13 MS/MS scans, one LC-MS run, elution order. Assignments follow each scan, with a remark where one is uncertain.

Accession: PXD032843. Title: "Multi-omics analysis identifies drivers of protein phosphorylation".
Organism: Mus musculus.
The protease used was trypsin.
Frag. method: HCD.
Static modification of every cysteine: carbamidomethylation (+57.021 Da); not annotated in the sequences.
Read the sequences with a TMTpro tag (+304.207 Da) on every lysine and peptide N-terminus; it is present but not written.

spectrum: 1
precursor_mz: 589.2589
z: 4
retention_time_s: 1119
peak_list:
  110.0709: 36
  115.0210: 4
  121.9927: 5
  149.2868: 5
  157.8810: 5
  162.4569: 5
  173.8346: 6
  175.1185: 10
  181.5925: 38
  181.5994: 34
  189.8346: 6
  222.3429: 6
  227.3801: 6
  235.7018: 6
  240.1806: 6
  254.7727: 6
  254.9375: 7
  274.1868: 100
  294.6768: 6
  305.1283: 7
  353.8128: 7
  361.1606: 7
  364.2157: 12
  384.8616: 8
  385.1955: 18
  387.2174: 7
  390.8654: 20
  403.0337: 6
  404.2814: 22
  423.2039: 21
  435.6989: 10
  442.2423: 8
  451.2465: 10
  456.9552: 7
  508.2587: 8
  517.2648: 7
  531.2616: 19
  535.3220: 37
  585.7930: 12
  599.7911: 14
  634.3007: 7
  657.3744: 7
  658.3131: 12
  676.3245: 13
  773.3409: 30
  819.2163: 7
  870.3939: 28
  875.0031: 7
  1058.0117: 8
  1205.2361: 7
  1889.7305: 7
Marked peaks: 110.07 = Imm-H, 175.12 = y(1), 274.19 = y(2), 387.22 = b(4)^2+, 404.28 = b(1), 435.70 = y(8)-H3PO4^2+, 442.24 = b(5)-H2O^2+, 451.25 = b(5)^2+, 531.26 = b(6)^2+, 535.32 = b(2), 599.79 = b(7)^2+, 634.30 = b(8)-H2O^2+, 658.31 = y(6)-H3PO4, 773.34 = y(7)-H3PO4, 870.39 = y(8)-H3PO4
Top candidate: VMHTQCHSTPDS(+79.97)AEDVR
Assignment confidence: highly likely
Other possibilities: VMHTQCHS(+79.97)TPDSAEDVR (less likely); VMHTQCHST(+79.97)PDSAEDVR (less likely)
Positional isomers that this scan does not fully resolve.

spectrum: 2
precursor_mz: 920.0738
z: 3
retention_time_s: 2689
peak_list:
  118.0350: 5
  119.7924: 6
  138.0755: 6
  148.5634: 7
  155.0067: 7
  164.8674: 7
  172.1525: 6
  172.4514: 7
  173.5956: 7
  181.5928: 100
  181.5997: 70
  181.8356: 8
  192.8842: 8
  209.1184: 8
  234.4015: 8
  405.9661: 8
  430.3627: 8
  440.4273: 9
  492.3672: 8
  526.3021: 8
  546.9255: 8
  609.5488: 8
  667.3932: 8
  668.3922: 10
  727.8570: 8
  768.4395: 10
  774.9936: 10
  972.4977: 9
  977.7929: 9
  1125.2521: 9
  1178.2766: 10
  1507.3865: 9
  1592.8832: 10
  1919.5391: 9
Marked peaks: 667.39 = y(3), 727.86 = y(10)-H2O^2+, 768.44 = y(4), 972.50 = y(6)
Top candidate: ESES(+79.97)DQEPEEEIGM(+15.99)TSEK
Assignment confidence: less likely
Other possibilities: ES(+79.97)ESDQEPEEEIGM(+15.99)TSEK (less likely)
Positional isomers that this scan does not fully resolve.

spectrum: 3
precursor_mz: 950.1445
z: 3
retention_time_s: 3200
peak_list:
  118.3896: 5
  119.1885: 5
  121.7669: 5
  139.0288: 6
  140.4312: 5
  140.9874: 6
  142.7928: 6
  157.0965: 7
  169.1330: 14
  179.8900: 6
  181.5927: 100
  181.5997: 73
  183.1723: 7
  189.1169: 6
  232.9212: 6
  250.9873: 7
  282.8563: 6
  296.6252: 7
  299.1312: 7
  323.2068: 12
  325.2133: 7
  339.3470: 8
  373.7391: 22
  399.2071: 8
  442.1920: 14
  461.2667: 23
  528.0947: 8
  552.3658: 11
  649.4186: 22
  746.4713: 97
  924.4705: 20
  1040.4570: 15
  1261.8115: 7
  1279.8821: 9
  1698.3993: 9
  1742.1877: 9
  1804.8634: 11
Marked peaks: 325.21 = y(3)^2+, 373.74 = y(4)^2+, 442.19 = internal-PSQE, 461.27 = b(2)-H3PO4, 552.37 = y(2), 649.42 = y(3), 746.47 = y(4), 1040.46 = b(7)
Top candidate: SS(+79.97)PPATDPGPVPSSPSQEPPTK
Assignment confidence: about even
Other possibilities: S(+79.97)SPPATDPGPVPSSPSQEPPTK (less likely)
Positional isomers that this scan does not fully resolve.

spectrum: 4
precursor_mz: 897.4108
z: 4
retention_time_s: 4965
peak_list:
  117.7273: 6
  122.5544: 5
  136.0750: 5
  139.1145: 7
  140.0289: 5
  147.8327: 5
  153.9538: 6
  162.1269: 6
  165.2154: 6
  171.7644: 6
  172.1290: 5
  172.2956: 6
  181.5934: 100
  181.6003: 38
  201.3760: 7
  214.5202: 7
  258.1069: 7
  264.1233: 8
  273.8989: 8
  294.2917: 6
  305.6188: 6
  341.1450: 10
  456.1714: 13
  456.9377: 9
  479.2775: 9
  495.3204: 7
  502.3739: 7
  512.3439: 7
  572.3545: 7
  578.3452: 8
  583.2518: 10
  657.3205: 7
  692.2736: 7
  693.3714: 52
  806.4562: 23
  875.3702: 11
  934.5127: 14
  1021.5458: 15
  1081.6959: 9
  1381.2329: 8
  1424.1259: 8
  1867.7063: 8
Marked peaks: 341.15 = internal-PNE, 456.17 = internal-PEGGD, 479.28 = b(2), 578.35 = b(3), 693.37 = b(4), 806.46 = b(5), 875.37 = y(8), 934.51 = b(6), 1021.55 = b(7)
Top candidate: SSVDIQSPEGGDNSVPLSSIEQT(+79.97)PNEESSNV
Assignment confidence: less likely
Other possibilities: SSVDIQSPEGGDNSVPLSS(+79.97)IEQTPNEESSNV (less likely); SSVDIQSPEGGDNSVPLS(+79.97)SIEQTPNEESSNV (less likely); SSVDIQSPEGGDNS(+79.97)VPLSSIEQTPNEESSNV (less likely)
Positional isomers that this scan does not fully resolve.

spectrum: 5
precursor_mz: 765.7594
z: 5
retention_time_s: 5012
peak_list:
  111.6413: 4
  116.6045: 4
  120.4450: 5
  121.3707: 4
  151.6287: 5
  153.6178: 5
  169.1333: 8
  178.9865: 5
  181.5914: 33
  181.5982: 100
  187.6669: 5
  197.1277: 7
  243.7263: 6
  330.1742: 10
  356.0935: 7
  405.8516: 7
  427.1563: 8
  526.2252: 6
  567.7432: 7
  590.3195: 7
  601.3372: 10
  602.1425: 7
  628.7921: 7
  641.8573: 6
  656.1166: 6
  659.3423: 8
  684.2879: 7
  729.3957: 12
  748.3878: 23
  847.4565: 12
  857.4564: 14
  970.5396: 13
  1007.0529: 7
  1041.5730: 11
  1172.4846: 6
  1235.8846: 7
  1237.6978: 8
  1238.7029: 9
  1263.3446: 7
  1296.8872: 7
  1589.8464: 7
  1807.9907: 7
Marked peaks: 590.32 = b(3), 601.34 = y(5), 659.34 = b(4)-H2O, 729.40 = y(6), 748.39 = b(5), 847.46 = b(6), 857.46 = y(7), 970.54 = y(8), 1041.57 = y(9), 1237.70 = y(11), 1238.70 = y(11) M+1
Top candidate: GNNSAVGS(+79.97)NADLTIEEDEEEEPVALQQAQQVR
Assignment confidence: more likely than not
Other possibilities: GNNSAVGSNADLT(+79.97)IEEDEEEEPVALQQAQQVR (less likely)
Positional isomers that this scan does not fully resolve.

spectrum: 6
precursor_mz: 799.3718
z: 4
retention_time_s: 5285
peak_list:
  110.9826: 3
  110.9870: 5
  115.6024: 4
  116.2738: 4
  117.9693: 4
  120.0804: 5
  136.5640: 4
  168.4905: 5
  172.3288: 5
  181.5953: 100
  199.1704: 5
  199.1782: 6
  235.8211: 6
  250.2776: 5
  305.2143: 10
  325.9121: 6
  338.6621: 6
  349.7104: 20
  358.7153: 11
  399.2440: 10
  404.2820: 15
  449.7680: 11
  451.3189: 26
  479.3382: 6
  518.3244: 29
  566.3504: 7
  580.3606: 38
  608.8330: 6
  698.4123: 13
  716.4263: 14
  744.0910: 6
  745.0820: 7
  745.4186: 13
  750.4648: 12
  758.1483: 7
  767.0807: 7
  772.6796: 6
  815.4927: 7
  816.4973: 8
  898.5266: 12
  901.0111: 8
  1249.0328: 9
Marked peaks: 120.08 = Imm-F, 305.21 = cleaved tag, 404.28 = b(1), 451.32 = y(1), 518.32 = b(2), 580.36 = y(2), 698.41 = b(4)-H2O, 716.43 = b(4), 750.46 = y(4), 815.49 = b(5), 898.53 = b(6)-H3PO4
Top candidate: VNPTVT(+79.97)FSENYTCSDSEEGLEK
Assignment confidence: about even
Other possibilities: VNPTVTFS(+79.97)ENYTCSDSEEGLEK (less likely); VNPTVTFSENYTCSDS(+79.97)EEGLEK (less likely); VNPTVTFSENYTCS(+79.97)DSEEGLEK (less likely)
Positional isomers that this scan does not fully resolve.

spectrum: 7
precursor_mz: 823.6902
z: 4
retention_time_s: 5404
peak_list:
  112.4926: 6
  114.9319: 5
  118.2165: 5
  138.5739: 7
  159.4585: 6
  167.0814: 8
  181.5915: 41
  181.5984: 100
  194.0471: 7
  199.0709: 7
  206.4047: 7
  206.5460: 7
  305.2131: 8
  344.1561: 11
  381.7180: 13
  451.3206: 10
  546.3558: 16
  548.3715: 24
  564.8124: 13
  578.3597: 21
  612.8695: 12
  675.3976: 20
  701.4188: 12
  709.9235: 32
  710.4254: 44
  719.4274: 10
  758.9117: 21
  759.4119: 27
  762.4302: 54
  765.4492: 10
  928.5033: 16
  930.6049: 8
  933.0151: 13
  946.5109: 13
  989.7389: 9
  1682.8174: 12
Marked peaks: 305.21 = cleaved tag, 451.32 = y(1), 546.36 = b(2), 548.37 = y(2), 578.36 = y(8)^2+, 612.87 = y(9)-H3PO4^2+, 675.40 = b(3), 709.92 = y(11)-H3PO4^2+, 710.43 = y(11)-H3PO4^2+ M+1, 758.91 = y(11)^2+, 759.41 = y(11)^2+ M+1, 762.43 = b(4), 928.50 = b(6)-H2O, 946.51 = b(6)
Top candidate: LQESPSLSALSETQPPS(+79.97)PARPSVPK
Assignment confidence: highly likely

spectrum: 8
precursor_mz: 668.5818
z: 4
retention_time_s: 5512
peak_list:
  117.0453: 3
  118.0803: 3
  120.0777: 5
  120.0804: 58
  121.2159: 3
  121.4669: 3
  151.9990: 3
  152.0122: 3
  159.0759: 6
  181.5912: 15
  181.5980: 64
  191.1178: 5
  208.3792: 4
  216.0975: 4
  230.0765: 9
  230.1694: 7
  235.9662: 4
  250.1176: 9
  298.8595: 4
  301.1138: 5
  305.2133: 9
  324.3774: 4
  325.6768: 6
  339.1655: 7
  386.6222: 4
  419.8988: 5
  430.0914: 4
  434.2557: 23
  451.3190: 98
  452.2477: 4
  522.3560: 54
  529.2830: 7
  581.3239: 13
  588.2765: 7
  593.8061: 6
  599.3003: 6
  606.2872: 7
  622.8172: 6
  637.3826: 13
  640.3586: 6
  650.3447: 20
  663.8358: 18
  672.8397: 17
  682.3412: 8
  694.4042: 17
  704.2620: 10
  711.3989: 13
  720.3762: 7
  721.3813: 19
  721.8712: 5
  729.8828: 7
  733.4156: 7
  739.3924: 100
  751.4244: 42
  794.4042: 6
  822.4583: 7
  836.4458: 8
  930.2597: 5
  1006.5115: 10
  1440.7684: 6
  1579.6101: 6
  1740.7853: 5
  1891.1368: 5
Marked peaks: 120.08 = Imm-F, 159.08 = internal-SA, 230.08 = internal-GGD, 301.11 = internal-AGGD, 305.21 = cleaved tag, 434.26 = b(1), 451.32 = y(1), 522.36 = y(2), 581.32 = b(2), 599.30 = internal-PTGTLE, 637.38 = y(3), 640.36 = a(3), 650.34 = b(3)-H2O, 694.40 = y(4), 711.40 = a(4), 721.38 = b(4)-H2O, 733.42 = y(5)-H2O, 739.39 = b(4), 751.42 = y(5), 822.46 = y(6), 836.45 = b(5), 1006.51 = b(7)-H3PO4
Top candidate: EFSAPST(+79.97)PTGTLEFAGGDAK
Assignment confidence: about even
Other possibilities: EFSAPS(+79.97)TPTGTLEFAGGDAK (less likely); EFSAPSTPTGT(+79.97)LEFAGGDAK (less likely); EFSAPSTPT(+79.97)GTLEFAGGDAK (less likely)
Positional isomers that this scan does not fully resolve.

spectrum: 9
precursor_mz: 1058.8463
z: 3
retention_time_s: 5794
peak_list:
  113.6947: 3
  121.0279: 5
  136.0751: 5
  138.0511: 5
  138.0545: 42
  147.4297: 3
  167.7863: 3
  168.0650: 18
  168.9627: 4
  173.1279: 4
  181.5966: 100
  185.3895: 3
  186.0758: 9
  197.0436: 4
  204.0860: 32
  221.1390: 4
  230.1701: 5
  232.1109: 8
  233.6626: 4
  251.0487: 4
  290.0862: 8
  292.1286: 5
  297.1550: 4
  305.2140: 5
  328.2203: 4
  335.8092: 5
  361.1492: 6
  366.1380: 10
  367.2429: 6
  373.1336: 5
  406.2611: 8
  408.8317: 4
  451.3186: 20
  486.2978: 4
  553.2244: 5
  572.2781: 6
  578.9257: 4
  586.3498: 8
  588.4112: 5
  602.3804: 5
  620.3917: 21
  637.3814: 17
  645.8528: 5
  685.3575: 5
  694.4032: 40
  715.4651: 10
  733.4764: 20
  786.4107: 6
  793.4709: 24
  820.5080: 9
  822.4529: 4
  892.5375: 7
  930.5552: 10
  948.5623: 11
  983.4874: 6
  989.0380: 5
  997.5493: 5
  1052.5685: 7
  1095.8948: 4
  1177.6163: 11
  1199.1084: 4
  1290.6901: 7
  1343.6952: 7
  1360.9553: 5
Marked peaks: 136.08 = Imm-Y, 305.21 = cleaved tag, 328.22 = internal-LTI, 373.13 = internal-ADDA, 406.26 = b(1), 451.32 = y(1), 602.38 = b(3)-H2O, 620.39 = b(3), 637.38 = y(3), 694.40 = y(4), 715.47 = b(4)-H2O, 733.48 = b(4), 793.47 = y(5), 820.51 = b(5), 892.54 = y(6), 930.56 = b(6)-H2O, 948.56 = b(6), 1052.57 = y(7), 1177.62 = b(8)-H3PO4, 1290.69 = b(9)-H3PO4, 1343.70 = y(9)
Top candidate: TLTISQCS(+79.97)LADDAAYQCVVGGEK
Assignment confidence: almost certain

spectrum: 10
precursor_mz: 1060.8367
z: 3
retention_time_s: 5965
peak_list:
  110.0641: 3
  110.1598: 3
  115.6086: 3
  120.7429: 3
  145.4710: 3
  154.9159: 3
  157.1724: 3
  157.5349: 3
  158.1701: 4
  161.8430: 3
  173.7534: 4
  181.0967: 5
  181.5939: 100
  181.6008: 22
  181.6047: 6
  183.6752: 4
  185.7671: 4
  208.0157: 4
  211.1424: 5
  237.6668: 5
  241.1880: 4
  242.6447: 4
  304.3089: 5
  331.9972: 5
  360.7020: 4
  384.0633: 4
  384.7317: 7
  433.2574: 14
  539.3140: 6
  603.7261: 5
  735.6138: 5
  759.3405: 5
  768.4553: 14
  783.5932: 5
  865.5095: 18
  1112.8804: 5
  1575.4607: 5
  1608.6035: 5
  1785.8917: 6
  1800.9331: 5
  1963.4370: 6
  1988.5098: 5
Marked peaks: 384.73 = y(4)^2+, 433.26 = y(5)^2+, 539.31 = b(2), 768.46 = y(4), 865.51 = y(5)
Top candidate: YAYFNGCSSPTAPLS(+79.97)PMSPPGYK
Assignment confidence: less likely
Other possibilities: YAYFNGCSSPTAPLSPMS(+79.97)PPGYK (less likely); YAYFNGCSS(+79.97)PTAPLSPMSPPGYK (less likely)
Positional isomers that this scan does not fully resolve.

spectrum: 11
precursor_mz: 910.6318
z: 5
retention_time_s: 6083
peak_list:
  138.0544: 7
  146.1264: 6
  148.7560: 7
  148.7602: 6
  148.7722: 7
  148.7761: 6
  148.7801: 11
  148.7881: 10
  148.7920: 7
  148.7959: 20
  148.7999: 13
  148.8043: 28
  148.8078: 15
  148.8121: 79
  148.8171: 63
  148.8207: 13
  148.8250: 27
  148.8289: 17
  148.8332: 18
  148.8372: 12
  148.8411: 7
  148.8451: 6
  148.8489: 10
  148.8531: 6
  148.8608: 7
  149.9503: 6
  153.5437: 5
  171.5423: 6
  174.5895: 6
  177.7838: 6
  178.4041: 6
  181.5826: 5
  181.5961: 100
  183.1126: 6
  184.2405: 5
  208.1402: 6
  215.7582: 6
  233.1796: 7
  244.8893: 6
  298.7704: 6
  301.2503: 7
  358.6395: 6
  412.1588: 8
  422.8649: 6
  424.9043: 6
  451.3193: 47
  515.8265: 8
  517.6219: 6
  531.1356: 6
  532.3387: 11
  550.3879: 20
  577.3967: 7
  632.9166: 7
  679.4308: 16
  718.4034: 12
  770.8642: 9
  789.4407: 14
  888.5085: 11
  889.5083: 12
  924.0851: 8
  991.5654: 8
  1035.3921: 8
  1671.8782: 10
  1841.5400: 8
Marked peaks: 451.32 = y(1), 532.34 = b(2), 550.39 = y(2), 679.43 = y(3), 718.40 = b(4), 789.44 = b(5), 888.51 = b(6), 889.51 = b(6) M+1
Top candidate: VQGEAVS(+79.97)NIQENTQTPTVQEESEEEEVDETGVEVK
Assignment confidence: less likely
Other possibilities: VQGEAVSNIQENTQT(+79.97)PTVQEESEEEEVDETGVEVK (less likely); VQGEAVSNIQENTQTPTVQEESEEEEVDET(+79.97)GVEVK (less likely); VQGEAVSNIQENTQTPTVQEES(+79.97)EEEEVDETGVEVK (less likely)
Positional isomers that this scan does not fully resolve.

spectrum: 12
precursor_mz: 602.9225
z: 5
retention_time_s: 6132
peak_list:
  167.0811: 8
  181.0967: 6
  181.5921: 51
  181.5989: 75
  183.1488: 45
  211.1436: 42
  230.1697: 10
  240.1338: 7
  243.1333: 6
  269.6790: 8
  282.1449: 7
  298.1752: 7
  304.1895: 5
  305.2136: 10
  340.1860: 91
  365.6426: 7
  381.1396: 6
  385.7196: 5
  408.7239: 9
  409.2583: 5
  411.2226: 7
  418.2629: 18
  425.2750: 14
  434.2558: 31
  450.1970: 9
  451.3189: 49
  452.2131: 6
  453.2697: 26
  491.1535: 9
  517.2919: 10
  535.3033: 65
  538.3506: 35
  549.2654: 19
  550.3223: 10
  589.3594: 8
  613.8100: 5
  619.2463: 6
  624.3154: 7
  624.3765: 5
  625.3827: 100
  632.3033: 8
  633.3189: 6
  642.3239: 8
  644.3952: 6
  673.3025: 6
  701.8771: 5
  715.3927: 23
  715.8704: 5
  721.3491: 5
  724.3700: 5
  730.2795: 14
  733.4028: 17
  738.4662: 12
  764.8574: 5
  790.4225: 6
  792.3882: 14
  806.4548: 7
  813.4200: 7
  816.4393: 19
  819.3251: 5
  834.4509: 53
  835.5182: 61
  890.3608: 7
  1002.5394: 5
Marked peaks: 183.15 = internal-PL-CO, 211.14 = internal-PL, 240.13 = internal-AAP, 243.13 = internal-LE, 269.68 = y(2)^2+, 298.18 = internal-PIS, 304.19 = y(3)-H2O^2+, 305.21 = cleaved tag, 340.19 = internal-PLE, 409.26 = y(5)-H2O^2+, 411.22 = internal-APLE, 418.26 = y(5)^2+, 434.26 = b(1), 451.32 = y(1), 453.27 = internal-PLEI, 491.15 = internal-PS(+79.97)PE, 517.29 = b(2)-H2O, 535.30 = b(2), 538.35 = y(2), 550.32 = internal-PLEIP, 625.38 = y(3), 644.40 = y(9)^2+, 715.39 = b(4)-H2O, 733.40 = b(4), 738.47 = y(4), 806.45 = a(5), 816.44 = b(5)-H2O, 834.45 = b(5), 835.52 = y(5)
Top candidate: ETPTTPS(+79.97)PEGVTAAPLEIPISSK
Assignment confidence: highly likely

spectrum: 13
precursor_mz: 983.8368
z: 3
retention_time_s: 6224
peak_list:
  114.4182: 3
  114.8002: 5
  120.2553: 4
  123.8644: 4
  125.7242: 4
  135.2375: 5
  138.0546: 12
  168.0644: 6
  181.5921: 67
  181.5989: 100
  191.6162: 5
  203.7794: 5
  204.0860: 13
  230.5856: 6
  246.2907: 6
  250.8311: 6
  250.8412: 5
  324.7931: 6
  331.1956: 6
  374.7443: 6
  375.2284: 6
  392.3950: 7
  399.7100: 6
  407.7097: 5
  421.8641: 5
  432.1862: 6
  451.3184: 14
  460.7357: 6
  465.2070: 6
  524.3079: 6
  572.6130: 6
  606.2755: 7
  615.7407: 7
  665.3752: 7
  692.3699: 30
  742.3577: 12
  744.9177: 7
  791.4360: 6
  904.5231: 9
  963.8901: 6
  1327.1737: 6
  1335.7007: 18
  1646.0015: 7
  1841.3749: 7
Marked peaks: 465.21 = y(4)-NH3, 524.31 = b(7)^2+, 692.37 = y(6), 742.36 = b(11)-H2O^2+, 791.44 = y(7), 904.52 = y(8), 1335.70 = y(12)
Top candidate: RSLLSGEETGS(+79.97)LPGNYLVPIYSGR
Assignment confidence: less likely
Other possibilities: RSLLSGEET(+79.97)GSLPGNYLVPIYSGR (less likely)
Positional isomers that this scan does not fully resolve.